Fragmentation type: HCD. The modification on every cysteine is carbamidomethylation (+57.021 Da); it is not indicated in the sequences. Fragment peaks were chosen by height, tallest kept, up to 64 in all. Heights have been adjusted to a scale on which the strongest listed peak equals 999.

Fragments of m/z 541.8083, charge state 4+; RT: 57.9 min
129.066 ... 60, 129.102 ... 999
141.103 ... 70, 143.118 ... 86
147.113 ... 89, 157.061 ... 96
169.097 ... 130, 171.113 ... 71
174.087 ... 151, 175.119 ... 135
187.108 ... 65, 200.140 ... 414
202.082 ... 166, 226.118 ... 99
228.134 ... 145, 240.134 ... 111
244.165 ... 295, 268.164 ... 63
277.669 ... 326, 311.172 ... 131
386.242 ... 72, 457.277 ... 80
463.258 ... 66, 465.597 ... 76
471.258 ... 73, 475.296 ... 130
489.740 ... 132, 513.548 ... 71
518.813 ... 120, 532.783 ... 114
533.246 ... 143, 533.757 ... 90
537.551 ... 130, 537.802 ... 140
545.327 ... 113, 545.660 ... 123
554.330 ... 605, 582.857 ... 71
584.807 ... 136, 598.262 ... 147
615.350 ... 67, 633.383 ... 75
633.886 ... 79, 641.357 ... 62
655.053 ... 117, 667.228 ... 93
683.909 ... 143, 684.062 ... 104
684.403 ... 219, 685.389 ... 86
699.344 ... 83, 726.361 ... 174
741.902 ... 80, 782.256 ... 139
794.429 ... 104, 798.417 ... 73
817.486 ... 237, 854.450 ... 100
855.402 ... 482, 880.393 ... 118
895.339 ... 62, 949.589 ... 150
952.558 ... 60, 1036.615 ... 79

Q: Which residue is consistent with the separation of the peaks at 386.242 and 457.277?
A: Observed difference: 71.035. Matching residue: alanine (A). Residue mass: 71.037.

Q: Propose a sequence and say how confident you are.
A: {"NSSNKPAVTTKSPAVKPAAAPK": "confident"}

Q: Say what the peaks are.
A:
129.10 y1-18
554.33 y6
277.67 y6^2
244.17 y2
817.49 y17^2
202.08 b2
174.09 a2
949.59 y10
683.91 y14^2
537.80 parent-17^4 isotope
311.17 internal-PAAA
537.55 parent-17^4
475.30 y10^2
545.66 y17^3 isotope
518.81 y11^2
655.05 y20^3
545.33 y17^3
240.13 internal-PAA
684.06 y21^3
147.11 y1
699.34 b7
457.28 y5
741.90 b15^2
1036.62 y11
633.89 y13^2 isotope
633.38 y13^2
798.42 b8
386.24 y4
582.86 y12^2
268.16 internal-PAV

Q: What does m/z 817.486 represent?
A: The m/z 817.486 peak is y17^2, meaning the last 17 residues (PAVTTKSPAVKPAAAPK), charge 2+.